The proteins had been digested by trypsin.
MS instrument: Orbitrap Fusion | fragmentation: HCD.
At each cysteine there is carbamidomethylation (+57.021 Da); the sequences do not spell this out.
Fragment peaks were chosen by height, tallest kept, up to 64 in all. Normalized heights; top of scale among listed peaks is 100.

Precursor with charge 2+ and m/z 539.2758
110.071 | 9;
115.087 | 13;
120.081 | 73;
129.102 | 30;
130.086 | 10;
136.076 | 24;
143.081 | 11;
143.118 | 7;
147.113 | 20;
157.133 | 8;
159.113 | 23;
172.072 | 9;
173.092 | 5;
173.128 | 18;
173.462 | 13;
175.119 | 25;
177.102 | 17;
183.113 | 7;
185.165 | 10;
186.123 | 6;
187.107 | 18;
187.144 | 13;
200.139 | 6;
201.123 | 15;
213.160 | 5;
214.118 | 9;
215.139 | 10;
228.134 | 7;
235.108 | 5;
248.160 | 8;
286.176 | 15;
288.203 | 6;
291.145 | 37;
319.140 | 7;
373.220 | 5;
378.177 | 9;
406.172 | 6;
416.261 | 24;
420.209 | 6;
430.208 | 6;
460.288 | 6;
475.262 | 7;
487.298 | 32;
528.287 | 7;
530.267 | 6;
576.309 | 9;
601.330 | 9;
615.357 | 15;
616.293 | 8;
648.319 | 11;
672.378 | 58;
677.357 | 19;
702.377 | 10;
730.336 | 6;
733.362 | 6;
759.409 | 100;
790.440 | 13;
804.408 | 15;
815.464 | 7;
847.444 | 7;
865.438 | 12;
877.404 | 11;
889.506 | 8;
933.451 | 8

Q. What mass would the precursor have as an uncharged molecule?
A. The expression (m/z − 1.00728) × 2 evaluates to 1076.537 Da.

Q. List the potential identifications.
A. GGGFSGQAGAIR 99%

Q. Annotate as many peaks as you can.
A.
- 175.119: y1
- 288.203: y2
- 416.261: y4
- 487.298: y5
- 615.357: y6
- 672.378: y7
- 759.409: y8
- 172.072: b3
- 319.140: b4
- 406.172: b5
- 291.145: a4
- 378.177: a5
- 530.267: precursor-H2O^2+
- 120.081: imm. F